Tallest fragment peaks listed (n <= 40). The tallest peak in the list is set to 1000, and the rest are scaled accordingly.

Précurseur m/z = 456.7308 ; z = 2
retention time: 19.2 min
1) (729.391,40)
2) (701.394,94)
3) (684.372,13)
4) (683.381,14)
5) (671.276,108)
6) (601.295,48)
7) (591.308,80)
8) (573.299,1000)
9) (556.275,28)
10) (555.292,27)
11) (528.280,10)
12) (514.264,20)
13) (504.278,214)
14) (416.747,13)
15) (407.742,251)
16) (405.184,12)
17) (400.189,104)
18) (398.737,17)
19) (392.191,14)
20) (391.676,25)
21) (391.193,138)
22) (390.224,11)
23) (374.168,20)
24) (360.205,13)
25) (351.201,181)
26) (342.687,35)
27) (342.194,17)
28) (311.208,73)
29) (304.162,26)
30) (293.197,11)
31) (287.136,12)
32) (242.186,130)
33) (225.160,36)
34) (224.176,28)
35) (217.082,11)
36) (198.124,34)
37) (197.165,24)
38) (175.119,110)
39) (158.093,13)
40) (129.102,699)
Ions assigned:
m/z 175.119: y1 +R
m/z 304.162: y2 +E
m/z 391.193: y3 +S
m/z 504.278: y4 +I
m/z 671.276: y5 +S(ph)
m/z 400.189: y6 2+ +K
m/z 242.186: b2 +LK
m/z 158.093: y1-NH3
m/z 287.136: y2-NH3
m/z 374.168: y3-NH3
m/z 573.299: y5-H3PO4
m/z 701.394: y6-H3PO4
m/z 351.201: y6-H3PO4 2+
m/z 391.676: y6-NH3 2+
m/z 224.176: b2-H2O
m/z 225.160: b2-NH3
m/z 311.208: b3-H3PO4
m/z 407.742: precursor-H3PO4 2+
m/z 217.082: int SE
Shortlist:
  LKS(ph)ISER (99%)
Modifications: phosphorylation on S3
Chemical formula: C35H66N11O15P
Precursor error: -0.8 ppm
Intensity explained: 69%
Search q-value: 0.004
Source protein: Lens fiber major intrinsic protein (MIP, P30301)
Protein positions: 227-233
Observed mass: 911.447 Da

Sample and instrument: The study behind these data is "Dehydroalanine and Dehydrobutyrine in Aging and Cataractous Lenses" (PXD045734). The sample analysed here came from Homo sapiens. Recorded for this sample: material: lens fiber cells; extract: urea-insoluble fraction. Proteins were cut into peptides with trypsin. MS instrument: Q Exactive | fragmentation: HCD.